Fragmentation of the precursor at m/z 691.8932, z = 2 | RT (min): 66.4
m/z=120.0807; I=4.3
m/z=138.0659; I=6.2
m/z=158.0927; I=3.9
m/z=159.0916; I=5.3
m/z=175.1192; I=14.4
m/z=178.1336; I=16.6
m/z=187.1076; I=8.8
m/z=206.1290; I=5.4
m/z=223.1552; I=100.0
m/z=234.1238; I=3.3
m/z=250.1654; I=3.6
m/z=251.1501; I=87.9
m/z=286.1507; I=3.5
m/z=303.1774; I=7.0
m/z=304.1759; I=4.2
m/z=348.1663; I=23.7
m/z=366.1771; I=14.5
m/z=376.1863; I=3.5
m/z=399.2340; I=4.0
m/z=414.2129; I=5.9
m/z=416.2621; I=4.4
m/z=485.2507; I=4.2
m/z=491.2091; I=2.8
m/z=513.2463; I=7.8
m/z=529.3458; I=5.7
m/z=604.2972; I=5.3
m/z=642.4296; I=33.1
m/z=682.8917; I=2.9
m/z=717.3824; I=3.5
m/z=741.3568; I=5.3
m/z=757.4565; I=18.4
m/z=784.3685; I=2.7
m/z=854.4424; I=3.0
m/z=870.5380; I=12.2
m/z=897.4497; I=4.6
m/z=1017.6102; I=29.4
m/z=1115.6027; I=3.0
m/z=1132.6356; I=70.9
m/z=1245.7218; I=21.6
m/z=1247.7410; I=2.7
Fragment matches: imm(F) at 120.0807 | y1-NH3 at 158.0927 | y1 at 175.1192 | a2 at 223.1552 | b2 at 251.1501 | y3-NH3 at 286.1507 | y3 at 303.1774 | b3-H2O at 348.1663 | b3 at 366.1771 | int LDF at 376.1863 | y4-NH3 at 399.2340 | y4 at 416.2621 | a4 at 485.2507 | b4 at 513.2463 | y5 at 529.3458 | y6 at 642.4296 | p-H2O^2 at 682.8917 | b6 at 741.3568 | y7 at 757.4565 | b7 at 854.4424 | y8 at 870.5380 | y9 at 1017.6102 | y10-NH3 at 1115.6027 | y10 at 1132.6356 | y11 at 1245.7218
Possible identities: {"HLDFLDILLGAR": "99%"}
Mods: none
Chemical formula: C64H103N17O17
Monoisotopic mass: 1381.7718 Da
Matched intensity: 86%
Bonds covered: 10 of 11
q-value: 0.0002
Neutral mass: 1381.772 Da
Order taken from the database: G10-A11

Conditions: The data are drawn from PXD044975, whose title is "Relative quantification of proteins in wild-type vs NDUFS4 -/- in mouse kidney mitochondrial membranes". The sample comes from Mus musculus. The study examines how loss of complex I subunit NDUFS4, in a mouse model of Leigh syndrome, affects complex I structure, assembly and function. This dataset gives label-free relative quantification of proteins in kidney mitochondrial membranes from wild-type and ndufs4 knockout littermates, with repeated injections of one sample per genotype. Sample details: material: kidney mitochondrial membranes; genotype: wild type; health: healthy; time: age 4-5 weeks. Digestion was done with trypsin. Fragmentation: HCD; instrument: Q Exactive HF.